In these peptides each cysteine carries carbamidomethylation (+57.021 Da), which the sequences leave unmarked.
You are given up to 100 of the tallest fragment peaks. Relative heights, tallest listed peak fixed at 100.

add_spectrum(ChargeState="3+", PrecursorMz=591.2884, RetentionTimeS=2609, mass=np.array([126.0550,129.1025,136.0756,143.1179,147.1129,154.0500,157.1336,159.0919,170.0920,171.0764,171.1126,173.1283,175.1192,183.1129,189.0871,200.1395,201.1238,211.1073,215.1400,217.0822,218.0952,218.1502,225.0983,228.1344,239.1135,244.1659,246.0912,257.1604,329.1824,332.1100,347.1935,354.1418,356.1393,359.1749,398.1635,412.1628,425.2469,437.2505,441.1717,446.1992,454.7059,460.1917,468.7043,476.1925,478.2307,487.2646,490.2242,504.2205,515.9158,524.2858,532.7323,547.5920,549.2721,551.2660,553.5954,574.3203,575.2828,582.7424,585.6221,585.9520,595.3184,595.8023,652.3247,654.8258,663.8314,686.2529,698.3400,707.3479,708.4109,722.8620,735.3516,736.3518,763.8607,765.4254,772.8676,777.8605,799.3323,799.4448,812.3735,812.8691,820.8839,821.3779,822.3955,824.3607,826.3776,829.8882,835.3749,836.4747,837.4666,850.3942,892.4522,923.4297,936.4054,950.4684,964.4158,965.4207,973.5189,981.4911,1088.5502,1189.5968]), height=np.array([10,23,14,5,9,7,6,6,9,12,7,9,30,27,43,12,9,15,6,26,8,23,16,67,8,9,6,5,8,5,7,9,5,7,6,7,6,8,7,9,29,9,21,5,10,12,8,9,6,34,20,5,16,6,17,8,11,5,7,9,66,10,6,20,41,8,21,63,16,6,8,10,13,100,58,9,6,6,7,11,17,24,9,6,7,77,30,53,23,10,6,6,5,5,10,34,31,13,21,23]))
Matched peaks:
y1: 175.1192
y3: 437.2505
y4: 524.2858
y5: 595.3184
y6: 708.4109
y7: 765.4254
y9: 973.5189
y9++: 487.2646
y10: 1088.5502
y11: 1189.5968
y12++: 663.8314
y13++: 707.3479
y14++: 772.8676
y15++: 829.8882
y15+++: 553.5954
b2: 228.1344
b3: 359.1749
b8: 936.4054
b8++: 468.7043
b9++: 504.2205
b10++: 532.7323
y2-NH3: 257.1604
y12-H2O++: 654.8258
y13-H2O++: 698.3400
y14-H2O++: 763.8607
y15-H2O++: 820.8839
y15-NH3++: 821.3779
b2-NH3: 211.1073
b8-NH3++: 460.1917
a2: 200.1395
GL-CO internal: 143.1179
GL internal: 171.1126
TD-CO internal: 189.0871
TD internal: 217.0822
NM-CO internal: 218.0952
SH internal: 225.0983
HT internal: 239.1135
NM internal: 246.0912
GLAS internal: 329.1824
HTD internal: 354.1418
MSH internal: 356.1393
SHTD internal: 441.1717
immonium Y: 136.0756
Hits:
- INMSHTDHAGLASYVR (prob. 0.99)
Mods: none
Molecular formula: C75H118N24O24S
Precursor mass error: -2.1 ppm
Explained intensity: 62%
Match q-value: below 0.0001
Order not fixed by the main ion series: Y14-V15

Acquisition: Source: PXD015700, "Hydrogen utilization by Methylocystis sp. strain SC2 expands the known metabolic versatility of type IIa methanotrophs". The sample under study is from Methylocystis hydrogenophila. Sample conditions: strain: SC2; material: cells. The digestion used trypsin. Data acquired on Q Exactive.